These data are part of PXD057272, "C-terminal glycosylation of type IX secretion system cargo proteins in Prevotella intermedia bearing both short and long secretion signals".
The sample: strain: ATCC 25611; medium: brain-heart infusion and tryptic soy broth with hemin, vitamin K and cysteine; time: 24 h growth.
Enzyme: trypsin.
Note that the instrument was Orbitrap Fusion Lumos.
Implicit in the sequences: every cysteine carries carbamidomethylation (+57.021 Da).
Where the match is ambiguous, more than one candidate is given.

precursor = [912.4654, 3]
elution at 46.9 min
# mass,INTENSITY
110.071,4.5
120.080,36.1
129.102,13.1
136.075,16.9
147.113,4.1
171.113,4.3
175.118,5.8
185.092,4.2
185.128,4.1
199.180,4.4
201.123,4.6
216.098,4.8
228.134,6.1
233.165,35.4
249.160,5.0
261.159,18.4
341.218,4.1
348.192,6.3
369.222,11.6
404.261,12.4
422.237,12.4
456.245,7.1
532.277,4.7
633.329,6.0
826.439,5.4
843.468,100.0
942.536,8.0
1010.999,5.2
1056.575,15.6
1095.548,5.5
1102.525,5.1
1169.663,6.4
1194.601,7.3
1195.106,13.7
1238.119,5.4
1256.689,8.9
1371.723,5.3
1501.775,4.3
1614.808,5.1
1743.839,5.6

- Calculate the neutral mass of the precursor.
  (m/z − 1.00728) × 3 = 2734.374 Da.

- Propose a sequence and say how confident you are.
  #1 FLSPTGLYLENEDSLNVPLNDKTR (0.99)

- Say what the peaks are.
  imm. F 120.080
imm. Y 136.075
int(GL) 171.113
y1 175.118
int(SP) 185.092
int(LS) 201.123
int(LN) 228.134
a2 233.165
b2 261.159
b3 348.192
y3 404.261
y7^2 422.237
int(PTGLY) 532.277
y5 633.329
y7-17 826.439
y7 843.468
y8 942.536
y9 1056.575
y19^2 1095.548
y10 1169.663
y21^2 1194.601
y21^2 13C 1195.106
y22^2 1238.119
y11 1256.689
y12 1371.723
y14 1614.808
y15 1743.839

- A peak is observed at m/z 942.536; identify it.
  The ion at m/z 942.536 is y8, corresponding to the last 8 residues (VPLNDKTR), charge 1+.